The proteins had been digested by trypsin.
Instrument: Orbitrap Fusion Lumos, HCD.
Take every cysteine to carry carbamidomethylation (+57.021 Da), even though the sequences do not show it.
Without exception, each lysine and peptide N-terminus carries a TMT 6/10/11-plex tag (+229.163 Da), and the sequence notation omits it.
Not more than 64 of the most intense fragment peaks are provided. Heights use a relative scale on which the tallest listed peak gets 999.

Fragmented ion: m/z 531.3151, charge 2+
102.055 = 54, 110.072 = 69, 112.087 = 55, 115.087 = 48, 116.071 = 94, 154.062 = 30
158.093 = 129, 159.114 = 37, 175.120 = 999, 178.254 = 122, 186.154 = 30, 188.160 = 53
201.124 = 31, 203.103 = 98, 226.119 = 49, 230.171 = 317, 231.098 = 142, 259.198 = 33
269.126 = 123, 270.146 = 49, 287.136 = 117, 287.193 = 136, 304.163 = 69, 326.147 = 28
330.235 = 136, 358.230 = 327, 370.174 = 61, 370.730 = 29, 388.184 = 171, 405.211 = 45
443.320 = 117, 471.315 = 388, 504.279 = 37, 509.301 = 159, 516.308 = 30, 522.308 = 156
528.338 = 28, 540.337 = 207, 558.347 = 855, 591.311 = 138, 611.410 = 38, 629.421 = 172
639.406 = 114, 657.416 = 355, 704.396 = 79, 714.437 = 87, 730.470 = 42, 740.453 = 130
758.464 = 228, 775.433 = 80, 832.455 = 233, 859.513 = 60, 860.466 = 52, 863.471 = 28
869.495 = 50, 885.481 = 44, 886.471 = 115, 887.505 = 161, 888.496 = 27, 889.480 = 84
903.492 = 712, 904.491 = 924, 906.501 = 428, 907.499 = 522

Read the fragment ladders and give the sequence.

Converting the precursor at m/z 531.3151 (2+) to neutral mass gives 1060.616 Da.

In the y series, reading runs from the C-terminus and begins at water plus a proton (19.018):
y1 175.120: +156.102 = R
y2 304.163: +129.043 = E
y3 405.211: +101.048 = T
y4 504.279: +99.068 = V
y5 591.311: +87.032 = S
y6 704.396: +113.085 = L/I
y7 775.433: +71.037 = A
Remainder from the last y ion to MH+: 286.19 = G with the terminal +229.16

b series, read from the N-terminus, beginning at a proton (1.007):
b1 287.193: +286.186 = G with the terminal +229.16
b2 358.230: +71.037 = A
b3 471.315: +113.085 = L/I
b4 558.347: +87.032 = S
b5 657.416: +99.069 = V
b6 758.464: +101.048 = T
b7 887.505: +129.041 = E
Subtracting water and the last b ion from MH+: 156.11 = R

For the matched peptide, GAISVTER, the calculated mass is 1060.608 Da. The masses do not tell L from I, so that choice is not read from the ladders.

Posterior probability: 0.99
Marked peaks: 175.120 = y1+, 304.163 = y2+, 405.211 = y3+, 504.279 = y4+, 591.311 = y5+, 704.396 = y6+, 775.433 = y7+, 287.193 = b1+, 358.230 = b2+, 471.315 = b3+, 558.347 = b4+, 657.416 = b5+, 758.464 = b6+, 887.505 = b7+, 158.093 = y1-NH3+, 287.136 = y2-NH3+, 388.184 = y3-NH3+, 540.337 = b4-H2O+, 639.406 = b5-H2O+, 740.453 = b6-H2O+, 869.495 = b7-H2O+, 259.198 = a1+, 330.235 = a2+, 443.320 = a3+, 629.421 = a5+, 730.470 = a6+, 859.513 = a7+, 522.308 = prec-H2O++, 201.124 = int IS, 203.103 = int TE-CO, 231.098 = int TE, 102.055 = imm(E), 112.087 = imm(R-NH3), 230.171 = whole tag